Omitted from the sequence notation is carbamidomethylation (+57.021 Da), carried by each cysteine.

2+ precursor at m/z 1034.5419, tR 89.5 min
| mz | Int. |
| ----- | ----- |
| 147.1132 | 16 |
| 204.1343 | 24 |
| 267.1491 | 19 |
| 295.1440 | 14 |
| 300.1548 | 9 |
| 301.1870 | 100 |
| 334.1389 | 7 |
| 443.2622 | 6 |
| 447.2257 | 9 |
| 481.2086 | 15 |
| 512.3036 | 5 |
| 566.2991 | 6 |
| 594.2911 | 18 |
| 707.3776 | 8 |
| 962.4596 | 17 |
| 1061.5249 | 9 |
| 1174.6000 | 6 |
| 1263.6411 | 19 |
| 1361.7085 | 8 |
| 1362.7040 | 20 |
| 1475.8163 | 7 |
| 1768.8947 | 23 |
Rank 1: FFADLIVAQSDDAFKVPGK [90%]
Modified residues: none
Molecular formula: C97H146N22O28
Monoisotopic mass: 2067.0677 Da
Mass error: +0.8 ppm
Intensity explained: 70%
Bond coverage: 7 of 18
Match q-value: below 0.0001
Protein: 5-carboxymethyl-2-hydroxymuconate semialdehyde dehydrogenase (hpaE, A0AAJ6ASF2)
Observed mass: 2067.069 Da
Marked peaks:
* 147.1132 = y1
* 204.1343 = y2
* 267.1491 = a2
* 295.1440 = b2
* 300.1548 = internal ADL
* 301.1870 = y3
* 334.1389 = internal FAD
* 447.2257 = internal FADL
* 481.2086 = b4
* 566.2991 = a5
* 594.2911 = b5
* 707.3776 = b6
* 1361.7085 = y13

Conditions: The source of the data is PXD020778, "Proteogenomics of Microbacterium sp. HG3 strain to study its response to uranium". Origin (species): Microbacterium sp. Experimental condition: strain: HG3. Protein cleavage by trypsin. Tandem mass spectra were obtained on Q Exactive HF.